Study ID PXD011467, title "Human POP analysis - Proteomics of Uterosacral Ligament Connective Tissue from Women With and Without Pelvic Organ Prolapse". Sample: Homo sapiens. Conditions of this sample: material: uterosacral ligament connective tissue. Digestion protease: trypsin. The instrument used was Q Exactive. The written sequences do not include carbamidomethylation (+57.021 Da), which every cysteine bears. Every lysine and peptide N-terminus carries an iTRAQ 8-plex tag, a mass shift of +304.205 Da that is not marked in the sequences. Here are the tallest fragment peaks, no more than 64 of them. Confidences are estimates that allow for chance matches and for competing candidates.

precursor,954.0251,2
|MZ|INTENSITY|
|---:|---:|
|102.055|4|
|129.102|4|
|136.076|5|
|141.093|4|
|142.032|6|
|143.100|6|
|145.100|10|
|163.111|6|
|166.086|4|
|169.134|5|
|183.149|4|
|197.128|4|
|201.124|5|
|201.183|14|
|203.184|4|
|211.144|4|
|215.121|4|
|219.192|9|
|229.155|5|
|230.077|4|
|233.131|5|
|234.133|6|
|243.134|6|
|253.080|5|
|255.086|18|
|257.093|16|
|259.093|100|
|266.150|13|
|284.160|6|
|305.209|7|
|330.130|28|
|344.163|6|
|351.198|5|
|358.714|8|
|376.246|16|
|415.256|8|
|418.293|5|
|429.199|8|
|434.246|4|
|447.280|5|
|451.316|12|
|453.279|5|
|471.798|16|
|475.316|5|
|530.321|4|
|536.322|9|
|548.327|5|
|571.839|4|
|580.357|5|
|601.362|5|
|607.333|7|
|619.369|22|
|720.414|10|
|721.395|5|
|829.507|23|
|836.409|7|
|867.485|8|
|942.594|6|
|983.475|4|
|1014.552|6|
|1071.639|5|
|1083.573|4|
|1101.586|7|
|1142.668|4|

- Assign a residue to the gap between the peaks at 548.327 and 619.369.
  Between the peaks lies a gap of 71.042, matching alanine (A), for which the residue mass is 71.037.

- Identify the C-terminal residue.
  F = phenylalanine.

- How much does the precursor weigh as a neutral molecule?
  1906.036 Da. Working: subtract the proton mass 1.00728 from the m/z, then multiply by 2.

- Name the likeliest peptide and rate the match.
  AATAPLLEAVDNLSAF
Reliability: 0.99
Next best: none

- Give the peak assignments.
  166.09 y1; 836.41 y8; 376.25 b1; 447.28 b2; 548.33 b3; 619.37 b4; 829.51 b6; 942.59 b7; 1071.64 b8; 1142.67 b9; 530.32 b3-H2O; 601.36 b4-H2O; 102.06 imm. E; 305.21 whole tag